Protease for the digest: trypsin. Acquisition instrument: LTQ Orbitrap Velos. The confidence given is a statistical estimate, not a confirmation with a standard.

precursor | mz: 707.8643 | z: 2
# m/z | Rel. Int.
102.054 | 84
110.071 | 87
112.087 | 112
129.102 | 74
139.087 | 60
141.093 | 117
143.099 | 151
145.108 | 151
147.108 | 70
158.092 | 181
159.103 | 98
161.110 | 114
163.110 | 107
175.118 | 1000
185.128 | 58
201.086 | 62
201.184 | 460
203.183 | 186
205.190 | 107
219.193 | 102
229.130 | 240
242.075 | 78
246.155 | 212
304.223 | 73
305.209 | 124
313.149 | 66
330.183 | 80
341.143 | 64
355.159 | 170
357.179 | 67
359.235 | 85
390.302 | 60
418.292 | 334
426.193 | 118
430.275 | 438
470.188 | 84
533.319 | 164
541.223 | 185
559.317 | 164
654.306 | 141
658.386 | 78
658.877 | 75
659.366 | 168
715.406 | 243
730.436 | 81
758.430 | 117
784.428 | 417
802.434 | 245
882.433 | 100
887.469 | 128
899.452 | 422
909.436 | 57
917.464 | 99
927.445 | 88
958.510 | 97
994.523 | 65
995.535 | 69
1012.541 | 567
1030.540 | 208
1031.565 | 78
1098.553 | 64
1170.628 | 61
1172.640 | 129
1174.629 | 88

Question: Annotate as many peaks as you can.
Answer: imm(E) = 102.054, imm(R-NH3) = 112.087, y1-NH3 = 158.092, y1 = 175.118, int(AI) = 185.128, int(EA) = 201.086, y2-NH3 = 229.130, y2 = 246.155, intact tag = 305.209, y3 = 359.235, a1 = 390.302, b1 = 418.292, y4 = 430.275, b2 = 533.319, y5 = 559.317, y6 = 658.386, prec-H3PO4^2 = 658.877, b4-H3PO4 = 659.366, y7 = 715.406, b5-H3PO4 = 758.430, y8-H3PO4 = 784.428, b6-H3PO4 = 887.469, y9-H3PO4 = 899.452, b7-H3PO4 = 958.510

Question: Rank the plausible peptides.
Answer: (itraq8)-IDS(ph)GVEAIAR, confident, 99%

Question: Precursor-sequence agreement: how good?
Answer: The calculated m/z equals 707.8659; accordingly, the error equals -2.2 ppm.

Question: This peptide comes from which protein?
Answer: GLNA, glutamine synthase (GLNA, B7G6Q6), residues 557 to 566.